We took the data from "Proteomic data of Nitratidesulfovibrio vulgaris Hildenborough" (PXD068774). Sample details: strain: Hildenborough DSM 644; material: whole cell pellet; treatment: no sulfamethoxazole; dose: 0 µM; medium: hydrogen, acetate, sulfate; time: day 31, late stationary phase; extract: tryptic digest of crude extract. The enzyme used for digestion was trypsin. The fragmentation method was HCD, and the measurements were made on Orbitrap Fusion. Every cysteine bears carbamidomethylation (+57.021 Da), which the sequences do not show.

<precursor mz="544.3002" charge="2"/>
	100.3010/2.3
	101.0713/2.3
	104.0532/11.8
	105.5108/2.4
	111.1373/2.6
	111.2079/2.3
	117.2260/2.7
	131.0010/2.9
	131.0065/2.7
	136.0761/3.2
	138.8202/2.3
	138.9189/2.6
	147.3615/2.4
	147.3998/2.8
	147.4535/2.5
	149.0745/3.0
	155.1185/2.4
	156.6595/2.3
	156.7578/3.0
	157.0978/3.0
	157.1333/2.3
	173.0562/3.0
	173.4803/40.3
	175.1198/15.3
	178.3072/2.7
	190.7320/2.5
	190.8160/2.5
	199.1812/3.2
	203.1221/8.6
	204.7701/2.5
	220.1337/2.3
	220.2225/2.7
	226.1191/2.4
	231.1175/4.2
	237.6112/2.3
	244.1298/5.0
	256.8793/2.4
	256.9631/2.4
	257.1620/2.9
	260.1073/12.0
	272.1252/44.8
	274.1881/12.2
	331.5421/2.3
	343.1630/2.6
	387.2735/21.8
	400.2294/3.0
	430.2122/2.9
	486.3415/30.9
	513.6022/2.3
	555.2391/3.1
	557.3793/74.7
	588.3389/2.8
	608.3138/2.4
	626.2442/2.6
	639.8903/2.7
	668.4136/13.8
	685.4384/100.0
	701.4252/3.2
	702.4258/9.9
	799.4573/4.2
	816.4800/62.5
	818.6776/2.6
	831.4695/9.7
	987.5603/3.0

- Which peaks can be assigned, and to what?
  y1 175.1198
y2 274.1881
y3 387.2735
y4 486.3415
y5 557.3793
y6 685.4384
y7 816.4800
b2 173.0562
b3 272.1252
y2-NH3 257.1620
y6-NH3 668.4136
y7-NH3 799.4573
y7-NH3++ 400.2294
a3 244.1298
int. VM-CO 203.1221
int. VM 231.1175
int. MQ 260.1073
int. VMQA 430.2122
immonium Q 101.0713
immonium M 104.0532

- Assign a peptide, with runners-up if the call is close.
  1) GDVMQAVIVR (confidence 0.99)

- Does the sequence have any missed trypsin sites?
  No, none.

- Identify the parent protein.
  Large ribosomal subunit protein uL14 (rplN, Q72CH0), residues 55 to 64.

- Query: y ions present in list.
  y1, y2, y3, y4, y5, y6 and y7.

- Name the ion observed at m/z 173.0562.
  The peak at m/z 173.0562 is b2: the first 2 residues (GD), charge 1+.